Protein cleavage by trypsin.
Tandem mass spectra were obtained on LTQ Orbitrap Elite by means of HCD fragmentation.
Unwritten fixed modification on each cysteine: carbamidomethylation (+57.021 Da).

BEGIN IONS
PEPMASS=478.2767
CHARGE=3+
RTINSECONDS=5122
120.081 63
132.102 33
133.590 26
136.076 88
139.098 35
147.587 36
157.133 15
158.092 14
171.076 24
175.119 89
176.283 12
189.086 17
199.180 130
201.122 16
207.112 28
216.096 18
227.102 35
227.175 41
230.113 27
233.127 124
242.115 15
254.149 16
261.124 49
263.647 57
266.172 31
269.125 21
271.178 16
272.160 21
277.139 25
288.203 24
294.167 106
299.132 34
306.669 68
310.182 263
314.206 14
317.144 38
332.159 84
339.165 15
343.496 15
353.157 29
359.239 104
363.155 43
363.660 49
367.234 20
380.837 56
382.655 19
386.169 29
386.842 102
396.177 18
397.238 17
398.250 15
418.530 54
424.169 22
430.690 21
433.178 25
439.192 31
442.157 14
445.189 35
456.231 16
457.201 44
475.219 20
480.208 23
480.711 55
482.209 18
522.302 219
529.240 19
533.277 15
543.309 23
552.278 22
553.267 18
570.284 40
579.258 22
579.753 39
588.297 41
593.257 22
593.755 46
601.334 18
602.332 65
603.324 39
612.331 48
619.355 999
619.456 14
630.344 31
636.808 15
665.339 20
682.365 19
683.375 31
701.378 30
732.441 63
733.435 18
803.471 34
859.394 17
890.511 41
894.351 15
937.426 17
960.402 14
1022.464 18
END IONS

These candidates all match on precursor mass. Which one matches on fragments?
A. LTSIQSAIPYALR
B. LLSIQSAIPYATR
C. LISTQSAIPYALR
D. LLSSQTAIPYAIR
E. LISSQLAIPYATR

Result: C, LISTQSAIPYALR. b and y ions that find a matching peak: 12 for A, 3 for B, 14 for C, 12 for D and 3 for E.

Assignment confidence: very strong
Identified fragments:
m/z 136.076: immonium Y
m/z 158.092: y1-NH3
m/z 171.076: internal ST-H2O
m/z 175.119: y1
m/z 189.086: internal ST
m/z 199.180: a2
m/z 201.122: internal IS
m/z 216.096: internal QS
m/z 227.175: b2
m/z 230.113: internal TQ
m/z 233.127: internal PY-CO
m/z 254.149: internal SAI-H2O
m/z 261.124: internal PY
m/z 271.178: y2-NH3
m/z 272.160: internal SAI
m/z 288.203: y2
m/z 299.132: internal STQ-H2O
m/z 310.182: y5++
m/z 314.206: b3
m/z 317.144: internal STQ
m/z 332.159: internal PYA
m/z 359.239: y3
m/z 397.238: b4-H2O
m/z 522.302: y4
m/z 543.309: b5
m/z 602.332: y5-NH3
m/z 612.331: b6-H2O
m/z 619.355: y5
m/z 630.344: b6
m/z 683.375: b7-H2O
m/z 701.378: b7
m/z 732.441: y6
m/z 803.471: y7
m/z 890.511: y8